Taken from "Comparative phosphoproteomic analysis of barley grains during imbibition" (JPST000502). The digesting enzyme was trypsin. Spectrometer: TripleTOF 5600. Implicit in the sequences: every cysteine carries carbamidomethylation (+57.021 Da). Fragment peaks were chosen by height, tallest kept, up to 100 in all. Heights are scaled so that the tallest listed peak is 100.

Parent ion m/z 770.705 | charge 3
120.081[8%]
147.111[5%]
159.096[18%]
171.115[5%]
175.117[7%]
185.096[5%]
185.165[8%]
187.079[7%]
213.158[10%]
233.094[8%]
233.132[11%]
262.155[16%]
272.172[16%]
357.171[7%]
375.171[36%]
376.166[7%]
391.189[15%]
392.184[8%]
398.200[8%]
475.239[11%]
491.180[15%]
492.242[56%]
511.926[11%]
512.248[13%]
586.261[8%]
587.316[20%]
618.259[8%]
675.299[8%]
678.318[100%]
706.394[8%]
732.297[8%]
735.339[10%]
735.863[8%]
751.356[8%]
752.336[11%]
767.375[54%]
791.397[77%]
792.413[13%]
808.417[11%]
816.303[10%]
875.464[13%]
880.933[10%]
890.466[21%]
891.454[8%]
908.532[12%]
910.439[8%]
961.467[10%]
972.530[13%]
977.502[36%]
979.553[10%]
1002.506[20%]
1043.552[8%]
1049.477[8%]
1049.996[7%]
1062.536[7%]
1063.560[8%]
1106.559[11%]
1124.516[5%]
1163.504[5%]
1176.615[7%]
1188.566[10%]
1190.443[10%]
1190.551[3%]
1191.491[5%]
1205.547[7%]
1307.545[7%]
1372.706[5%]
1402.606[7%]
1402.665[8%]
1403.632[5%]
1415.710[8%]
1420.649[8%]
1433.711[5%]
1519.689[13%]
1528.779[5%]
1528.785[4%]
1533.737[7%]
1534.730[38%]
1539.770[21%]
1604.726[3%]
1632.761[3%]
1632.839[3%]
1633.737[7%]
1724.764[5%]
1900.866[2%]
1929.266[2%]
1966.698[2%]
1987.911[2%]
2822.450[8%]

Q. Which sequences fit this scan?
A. LVPYNPNYQDESVLWTESR
Est. probability: 0.99

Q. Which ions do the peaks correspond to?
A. {"175.12": "y1", "185.17": "a2", "213.16": "b2", "262.16": "y2", "391.19": "y3", "492.24": "y4", "586.26": "internal-PYNPN", "587.32": "b5", "678.32": "y5", "791.40": "y6", "890.47": "y7", "961.47": "b8", "977.50": "y8", "1049.48": "y17 2+", "1106.56": "y9", "1402.61": "b12-H2O", "1403.63": "b12-NH3", "1420.65": "b12", "1519.69": "b13", "1632.76": "b14"}

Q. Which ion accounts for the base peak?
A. The ion observed at m/z 678.318 is y5. It represents the last 5 residues (WTESR), charge 1+.

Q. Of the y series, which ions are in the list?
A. y1, y2, y3, y4, y5, y6, y7, y8, y9 and y17.

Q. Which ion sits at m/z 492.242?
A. The peak at m/z 492.242 is the ion y4, which here means the last 4 residues (TESR), charge 1+.

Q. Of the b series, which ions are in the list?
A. b2, b5, b8, b12, b13 and b14.